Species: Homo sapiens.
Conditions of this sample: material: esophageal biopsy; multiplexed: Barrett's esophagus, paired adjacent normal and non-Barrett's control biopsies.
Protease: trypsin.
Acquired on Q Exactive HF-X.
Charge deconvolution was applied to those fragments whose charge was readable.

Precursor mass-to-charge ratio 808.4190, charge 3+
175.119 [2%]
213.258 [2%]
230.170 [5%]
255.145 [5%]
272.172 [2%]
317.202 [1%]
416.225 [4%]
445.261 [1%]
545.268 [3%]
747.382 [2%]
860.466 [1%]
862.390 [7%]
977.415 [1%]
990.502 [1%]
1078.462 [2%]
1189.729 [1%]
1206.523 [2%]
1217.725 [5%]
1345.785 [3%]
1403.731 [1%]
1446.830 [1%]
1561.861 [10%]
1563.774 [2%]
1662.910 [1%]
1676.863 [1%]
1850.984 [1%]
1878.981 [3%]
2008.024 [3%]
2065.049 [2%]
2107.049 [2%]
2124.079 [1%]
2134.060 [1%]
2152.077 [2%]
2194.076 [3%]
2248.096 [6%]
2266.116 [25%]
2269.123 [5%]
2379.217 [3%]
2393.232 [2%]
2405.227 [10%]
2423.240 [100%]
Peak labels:
175.12,y1
272.17,y2
416.23,y4
545.27,y5
862.39,y8
977.42,y9
1078.46,y10
1206.52,y11
1563.77,y12
1676.86,y13
2107.05,y17
317.20,b1
445.26,b2
747.38,b5
860.47,b6
1217.73,b7
1345.79,b8
1446.83,b9
1561.86,b10
1662.91,b11
1878.98,b13
2008.02,b14
2065.05,b15
2152.08,b16
255.15,y2-NH3
2134.06,b16-H2O
1189.73,a7
1850.98,a13
2124.08,a16
2423.24,precursor
230.17,cleaved tag
Best match: [TMT6plex]-SQSSQLK[TMT6plex]QTDTSEEGSPR
Confidence: confident
Molecular formula: C93[13C]8H169N27[15N]2O39
Precursor mass error: +0.4 ppm
Intensity explained: 75%
Backbone bonds with an ion: 14 of 17
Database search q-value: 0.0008
Source protein: Beta/gamma crystallin domain-containing protein 1 (CRYBG1, Q9Y4K1)
Location: 170-187
Taxon: Homo sapiens
Precursor neutral mass: 2422.235 Da